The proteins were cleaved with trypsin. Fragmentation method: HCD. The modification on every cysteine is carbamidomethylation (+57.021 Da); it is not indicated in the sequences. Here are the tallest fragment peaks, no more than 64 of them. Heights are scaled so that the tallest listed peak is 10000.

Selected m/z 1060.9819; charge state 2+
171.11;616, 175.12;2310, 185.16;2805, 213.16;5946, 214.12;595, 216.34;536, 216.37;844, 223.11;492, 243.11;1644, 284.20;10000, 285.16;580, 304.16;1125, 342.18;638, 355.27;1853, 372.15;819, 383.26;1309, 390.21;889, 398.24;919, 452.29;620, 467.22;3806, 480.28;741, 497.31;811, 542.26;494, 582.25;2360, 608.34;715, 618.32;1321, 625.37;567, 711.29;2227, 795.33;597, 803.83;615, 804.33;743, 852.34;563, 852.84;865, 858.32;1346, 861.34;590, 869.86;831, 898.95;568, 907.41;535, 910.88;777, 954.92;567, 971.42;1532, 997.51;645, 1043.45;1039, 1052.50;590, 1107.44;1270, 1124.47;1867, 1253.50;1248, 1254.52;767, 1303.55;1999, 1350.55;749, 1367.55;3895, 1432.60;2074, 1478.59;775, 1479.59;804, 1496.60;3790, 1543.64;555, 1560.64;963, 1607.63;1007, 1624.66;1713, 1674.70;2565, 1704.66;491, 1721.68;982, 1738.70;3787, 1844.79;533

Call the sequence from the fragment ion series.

The uncharged mass of the precursor at m/z 1060.9819 (2+) is 2119.949 Da.

y ladder, starting at 19.018 for water plus a proton, read from the C-terminus:
y1 175.12: +156.10 = R
y2 304.16: +129.04 = E
y3 467.22: +163.06 = Y
y4 582.25: +115.03 = D
y5 711.29: +129.04 = E
y6 858.32: +147.03 = M(+15.99)
y7 971.42: +113.10 = L/I
y8 1124.47: +153.05 = H(+15.99)
y9 1253.50: +129.03 = E
y10 1367.55: +114.05 = N
y11 1496.60: +129.05 = E
y12 1624.66: +128.06 = Q
y13 1738.70: +114.04 = N
Final y -> MH+: 382.26 = a gap of unknown composition

b series, read from the N-terminus, starting from a proton (1.007):
b2 213.16: +212.15 = a mass that would fit L/I + V
b3 284.20: +71.04 = A
b4 383.26: +99.06 = V
b5 497.31: +114.05 = N
b6 625.37: +128.06 = Q
b(n) 997.51: +372.14 = perhaps W + W

Together the steps give [212.15]AVNQENEH(ox)LM(ox)EDYER, with each open stretch written as its mass. L = Leu or Ile.

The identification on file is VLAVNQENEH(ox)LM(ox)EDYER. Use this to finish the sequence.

212.15 Da is VL, whose residues add up to 212.152.
The whole peptide comes to 2119.948 Da, against 2119.949 measured.

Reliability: 90%
What each peak is:
171.11 → AV internal
175.12 → y1
185.16 → a2
213.16 → b2
214.12 → VN internal
243.11 → NQ internal
284.20 → b3
285.16 → AVN internal
304.16 → y2
342.18 → VNQ internal
355.27 → a4
372.15 → NQE internal
383.26 → b4
398.24 → LAVN internal
467.22 → y3
480.28 → b5-NH3
497.31 → b5
582.25 → y4
608.34 → b6-NH3
625.37 → b6
711.29 → y5
803.83 → y12-H2O^2+
804.33 → y12-NH3^2+
858.32 → y6
861.34 → y13-NH3^2+
869.86 → y13^2+
910.88 → y14-NH3^2+
954.92 → y15^2+
971.42 → y7
997.51 → b9
1107.44 → y8-NH3
1124.47 → y8
1253.50 → y9
1350.55 → y10-NH3
1367.55 → y10
1432.60 → y11-CH4SO
1478.59 → y11-H2O
1479.59 → y11-NH3
1496.60 → y11
1607.63 → y12-NH3
1624.66 → y12
1674.70 → y13-CH4SO
1721.68 → y13-NH3
1738.70 → y13
1844.79 → y15-CH4SO